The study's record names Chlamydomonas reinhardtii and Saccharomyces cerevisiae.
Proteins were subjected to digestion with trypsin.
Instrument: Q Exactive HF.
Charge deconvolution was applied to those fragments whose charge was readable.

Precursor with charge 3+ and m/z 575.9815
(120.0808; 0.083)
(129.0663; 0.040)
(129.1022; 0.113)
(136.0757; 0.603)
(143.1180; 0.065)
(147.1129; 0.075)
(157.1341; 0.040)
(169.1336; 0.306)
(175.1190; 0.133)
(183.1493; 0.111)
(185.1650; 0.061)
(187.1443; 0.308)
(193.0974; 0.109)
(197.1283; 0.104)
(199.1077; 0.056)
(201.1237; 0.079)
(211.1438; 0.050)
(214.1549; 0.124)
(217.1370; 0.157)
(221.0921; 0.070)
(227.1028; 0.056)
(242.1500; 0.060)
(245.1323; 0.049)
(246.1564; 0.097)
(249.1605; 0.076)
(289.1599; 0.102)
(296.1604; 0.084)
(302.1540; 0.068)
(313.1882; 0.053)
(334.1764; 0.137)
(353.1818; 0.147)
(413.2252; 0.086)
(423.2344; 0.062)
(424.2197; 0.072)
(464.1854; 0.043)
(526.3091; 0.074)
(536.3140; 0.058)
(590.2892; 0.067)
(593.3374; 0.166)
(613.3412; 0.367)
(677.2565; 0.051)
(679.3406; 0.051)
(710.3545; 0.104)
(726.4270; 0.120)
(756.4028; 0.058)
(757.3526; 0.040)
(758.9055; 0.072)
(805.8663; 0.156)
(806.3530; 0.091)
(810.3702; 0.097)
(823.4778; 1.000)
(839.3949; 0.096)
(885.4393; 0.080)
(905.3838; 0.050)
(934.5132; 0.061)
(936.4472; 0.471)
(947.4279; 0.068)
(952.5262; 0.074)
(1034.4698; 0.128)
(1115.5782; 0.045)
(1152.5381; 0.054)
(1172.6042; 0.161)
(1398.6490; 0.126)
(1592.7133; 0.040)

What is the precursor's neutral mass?
1724.923 Da, obtained as 3 × (m/z − 1.00728).

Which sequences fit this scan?
QLAGAIGYEPLSLTHR (confidence 99%)

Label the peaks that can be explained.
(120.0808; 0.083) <none>
(129.0663; 0.040) <internal AG>
(129.1022; 0.113) <none>
(136.0757; 0.603) <Y immonium>
(143.1180; 0.065) <none>
(147.1129; 0.075) <none>
(157.1341; 0.040) <none>
(169.1336; 0.306) <none>
(175.1190; 0.133) <y1>
(183.1493; 0.111) <internal PL-CO>
(185.1650; 0.061) <none>
(187.1443; 0.308) <none>
(193.0974; 0.109) <internal GY-CO>
(197.1283; 0.104) <none>
(199.1077; 0.056) <internal EP-CO>
(201.1237; 0.079) <internal LS>
(211.1438; 0.050) <internal PL>
(214.1549; 0.124) <a2>
(217.1370; 0.157) <none>
(221.0921; 0.070) <internal GY>
(227.1028; 0.056) <internal EP>
(242.1500; 0.060) <b2>
(245.1323; 0.049) <none>
(246.1564; 0.097) <none>
(249.1605; 0.076) <none>
(289.1599; 0.102) <none>
(296.1604; 0.084) <b3-NH3>
(302.1540; 0.068) <none>
(313.1882; 0.053) <b3>
(334.1764; 0.137) <internal IGY>
(353.1818; 0.147) <b4-NH3>
(413.2252; 0.086) <y3>
(423.2344; 0.062) <b5-H2O>
(424.2197; 0.072) <b5-NH3>
(464.1854; 0.043) <none>
(526.3091; 0.074) <y4>
(536.3140; 0.058) <b6-H2O>
(590.2892; 0.067) <none>
(593.3374; 0.166) <b7-H2O>
(613.3412; 0.367) <y5>
(677.2565; 0.051) <none>
(679.3406; 0.051) <none>
(710.3545; 0.104) <none>
(726.4270; 0.120) <y6>
(756.4028; 0.058) <b8-H2O>
(757.3526; 0.040) <none>
(758.9055; 0.072) <none>
(805.8663; 0.156) <none>
(806.3530; 0.091) <none>
(810.3702; 0.097) <none>
(823.4778; 1.000) <y7>
(839.3949; 0.096) <none>
(885.4393; 0.080) <b9-H2O>
(905.3838; 0.050) <none>
(934.5132; 0.061) <y8-H2O>
(936.4472; 0.471) <none>
(947.4279; 0.068) <none>
(952.5262; 0.074) <y8>
(1034.4698; 0.128) <none>
(1115.5782; 0.045) <y9>
(1152.5381; 0.054) <none>
(1172.6042; 0.161) <y10>
(1398.6490; 0.126) <none>
(1592.7133; 0.040) <none>

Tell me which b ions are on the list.
b2 and b3.